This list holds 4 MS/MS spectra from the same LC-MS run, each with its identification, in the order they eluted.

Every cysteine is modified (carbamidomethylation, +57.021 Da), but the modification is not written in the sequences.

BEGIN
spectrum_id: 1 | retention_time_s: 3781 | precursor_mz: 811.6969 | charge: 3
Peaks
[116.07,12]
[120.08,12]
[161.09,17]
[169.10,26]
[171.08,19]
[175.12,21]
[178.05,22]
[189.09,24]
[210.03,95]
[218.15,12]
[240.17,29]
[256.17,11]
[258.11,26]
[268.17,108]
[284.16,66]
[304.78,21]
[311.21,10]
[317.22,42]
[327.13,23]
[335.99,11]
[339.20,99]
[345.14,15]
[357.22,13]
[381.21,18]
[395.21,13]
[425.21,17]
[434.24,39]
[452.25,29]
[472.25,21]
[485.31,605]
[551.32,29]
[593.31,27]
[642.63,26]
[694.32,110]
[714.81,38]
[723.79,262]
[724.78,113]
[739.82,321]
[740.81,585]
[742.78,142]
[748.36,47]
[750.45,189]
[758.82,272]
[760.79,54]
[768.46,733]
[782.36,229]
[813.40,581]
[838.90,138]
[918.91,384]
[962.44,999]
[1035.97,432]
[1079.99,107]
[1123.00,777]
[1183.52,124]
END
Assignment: STSSFSCLSRHGGGGGGFGGGGFGSR (prob. 90%)
Modifications: only the fixed ones
Formula: C100H149N35O35S
Intensity explained: 45%
Bonds covered: 10 of 25
Source protein: Keratin, type II cytoskeletal 2 epidermal (KRT2, P35908)
Position in protein: 36-61
Residues whose order the peaks leave open: S1-T2, S9-H11, G16-F18, G19-S25
Marked peaks: 120.08 is imm. F, 161.09 is a2, 171.08 is b2-H2O, 175.12 is y1, 189.09 is b2, 258.11 is b3-H2O, 345.14 is b4-H2O, 694.32 is y8, 739.82 is b15 2+, 782.36 is y18 2+, 838.90 is y19 2+, 918.91 is y20 2+, 962.44 is y21 2+, 1035.97 is y22 2+, 1123.00 is y24 2+, 1183.52 is y15

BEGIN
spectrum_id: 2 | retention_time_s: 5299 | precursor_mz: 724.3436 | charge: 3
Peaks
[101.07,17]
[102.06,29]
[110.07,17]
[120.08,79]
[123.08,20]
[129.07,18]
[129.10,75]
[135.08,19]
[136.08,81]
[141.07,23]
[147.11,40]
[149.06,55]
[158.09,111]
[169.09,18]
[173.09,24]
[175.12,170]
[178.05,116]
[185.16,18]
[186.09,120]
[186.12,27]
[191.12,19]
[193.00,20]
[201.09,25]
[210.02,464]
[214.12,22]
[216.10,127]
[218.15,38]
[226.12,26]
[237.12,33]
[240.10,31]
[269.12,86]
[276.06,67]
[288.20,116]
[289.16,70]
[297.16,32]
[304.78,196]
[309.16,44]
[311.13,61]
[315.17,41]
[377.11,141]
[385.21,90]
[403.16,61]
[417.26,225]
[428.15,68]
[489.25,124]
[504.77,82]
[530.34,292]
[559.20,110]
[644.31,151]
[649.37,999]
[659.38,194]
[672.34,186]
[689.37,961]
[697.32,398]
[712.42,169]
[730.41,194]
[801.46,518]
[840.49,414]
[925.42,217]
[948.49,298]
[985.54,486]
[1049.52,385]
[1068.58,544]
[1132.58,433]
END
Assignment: NATNVEQAFM(ox)TM(ox)AAEIKNR (prob. 99%)
Modifications: oxidation on M10 and oxidation on M12
Formula: C89H147N27O32S2
Intensity explained: 36%
Bonds covered: 10 of 18
Source protein: GTP-binding protein YPTC1 (YPTC1, Q39571)
Position in protein: 154-172
Residues whose order the peaks leave open: N1-A2, T3-A8, F9-T11
Marked peaks: 101.07 is imm. Q, 102.06 is imm. E, 120.08 is imm. F, 158.09 is a2, 175.12 is y1, 186.09 is b2, 269.12 is b3-H2O, 289.16 is y2, 297.16 is int(TNV-H2O), 315.17 is int(TNV), 417.26 is y3, 530.34 is y4, 659.38 is y5, 672.34 is y11 2+, 712.42 is y6-H2O, 730.41 is y6, 801.46 is y7, 948.49 is y8, 985.54 is y9-CH4SO, 1132.58 is y10-CH4SO

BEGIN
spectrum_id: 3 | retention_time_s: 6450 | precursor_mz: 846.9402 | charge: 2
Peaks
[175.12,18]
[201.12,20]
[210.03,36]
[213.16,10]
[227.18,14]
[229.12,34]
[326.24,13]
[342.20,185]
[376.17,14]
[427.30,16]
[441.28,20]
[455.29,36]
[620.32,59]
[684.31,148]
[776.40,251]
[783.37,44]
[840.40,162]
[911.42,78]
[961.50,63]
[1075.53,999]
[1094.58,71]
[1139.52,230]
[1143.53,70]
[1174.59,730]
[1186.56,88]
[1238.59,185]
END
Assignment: LDILVNNAGVSFM(ox)QR (prob. 99%)
Modifications: oxidation on M13
Formula: C73H121N21O23S
Intensity explained: 87%
Bonds covered: 8 of 14
Source protein: Uncharacterized protein (CHLRE_16g685400v5, A8ISA5)
Position in protein: 89-103
Residues whose order the peaks leave open: L1-D2, N6-A8, S11-Q14
Marked peaks: 175.12 is y1, 201.12 is a2, 229.12 is b2, 326.24 is int(ILV), 342.20 is b3, 455.29 is b4, 620.32 is y5-CH4SO, 684.31 is y5, 776.40 is y7-CH4SO, 783.37 is y6, 840.40 is y7, 1075.53 is y10-CH4SO, 1139.52 is y10, 1174.59 is y11-CH4SO, 1238.59 is y11

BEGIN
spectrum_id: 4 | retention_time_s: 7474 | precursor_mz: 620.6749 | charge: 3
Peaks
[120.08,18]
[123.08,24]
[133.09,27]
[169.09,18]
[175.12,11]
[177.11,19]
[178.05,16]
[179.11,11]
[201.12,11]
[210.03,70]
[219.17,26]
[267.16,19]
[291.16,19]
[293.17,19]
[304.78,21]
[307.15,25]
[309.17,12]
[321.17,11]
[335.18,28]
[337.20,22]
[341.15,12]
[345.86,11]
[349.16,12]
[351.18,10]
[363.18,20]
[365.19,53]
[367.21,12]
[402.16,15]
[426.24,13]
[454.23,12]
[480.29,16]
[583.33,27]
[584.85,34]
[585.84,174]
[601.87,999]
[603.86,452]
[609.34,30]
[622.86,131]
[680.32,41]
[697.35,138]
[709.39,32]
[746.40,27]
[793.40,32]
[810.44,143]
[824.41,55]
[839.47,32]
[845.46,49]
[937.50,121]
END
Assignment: DLKPENLLLDTQGYIK (prob. 90%)
Modifications: none
Formula: C84H138N20O27
Intensity explained: 19%
Bonds covered: 6 of 15
Source protein: cGMP-dependent protein kinase (CPKG1, Q695H0)
Position in protein: 827-842
Residues whose order the peaks leave open: D1-N6, T11-Q12, G13-K16
Marked peaks: 201.12 is a2, 480.29 is y4, 680.32 is b6-NH3, 697.35 is b6, 709.39 is y6, 793.40 is b7-NH3, 810.44 is b7, 824.41 is y7, 937.50 is y8

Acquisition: The sample was sourced from Chlamydomonas reinhardtii. Conditions of this sample: material: isolated lipid droplets; treatment: nitrogen starvation; genotype: abhd1-2 knockout. Enzymatic digestion was performed using trypsin. Spectrometer: Q Exactive HF.